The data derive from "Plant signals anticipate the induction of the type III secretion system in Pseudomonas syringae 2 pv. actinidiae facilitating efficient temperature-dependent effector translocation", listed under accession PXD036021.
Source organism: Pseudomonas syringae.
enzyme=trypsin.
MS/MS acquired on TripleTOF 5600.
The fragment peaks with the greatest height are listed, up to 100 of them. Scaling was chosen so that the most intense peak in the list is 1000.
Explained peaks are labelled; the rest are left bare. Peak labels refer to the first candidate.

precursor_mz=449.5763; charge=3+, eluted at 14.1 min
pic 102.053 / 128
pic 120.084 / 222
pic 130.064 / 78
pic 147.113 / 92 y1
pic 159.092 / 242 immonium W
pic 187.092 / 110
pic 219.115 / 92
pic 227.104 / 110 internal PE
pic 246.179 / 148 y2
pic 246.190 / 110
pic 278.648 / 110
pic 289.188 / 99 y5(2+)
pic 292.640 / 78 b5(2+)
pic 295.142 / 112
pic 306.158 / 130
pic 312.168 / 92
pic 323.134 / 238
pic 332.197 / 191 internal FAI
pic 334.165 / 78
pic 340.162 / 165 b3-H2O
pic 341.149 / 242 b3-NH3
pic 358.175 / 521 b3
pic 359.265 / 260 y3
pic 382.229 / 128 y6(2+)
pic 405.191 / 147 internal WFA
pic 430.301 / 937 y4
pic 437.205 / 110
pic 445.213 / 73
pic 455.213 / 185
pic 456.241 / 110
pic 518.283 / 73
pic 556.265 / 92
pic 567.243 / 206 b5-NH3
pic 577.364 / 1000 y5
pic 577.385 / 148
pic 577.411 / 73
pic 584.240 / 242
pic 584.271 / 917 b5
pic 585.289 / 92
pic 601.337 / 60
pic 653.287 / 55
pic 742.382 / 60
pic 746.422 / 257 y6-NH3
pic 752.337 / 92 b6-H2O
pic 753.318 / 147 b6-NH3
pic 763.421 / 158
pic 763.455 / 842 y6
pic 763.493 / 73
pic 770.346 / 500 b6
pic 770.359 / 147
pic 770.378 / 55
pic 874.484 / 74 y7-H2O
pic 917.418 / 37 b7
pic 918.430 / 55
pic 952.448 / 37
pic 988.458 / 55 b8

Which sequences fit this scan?
KNDPEWFAIVK, probability 0.99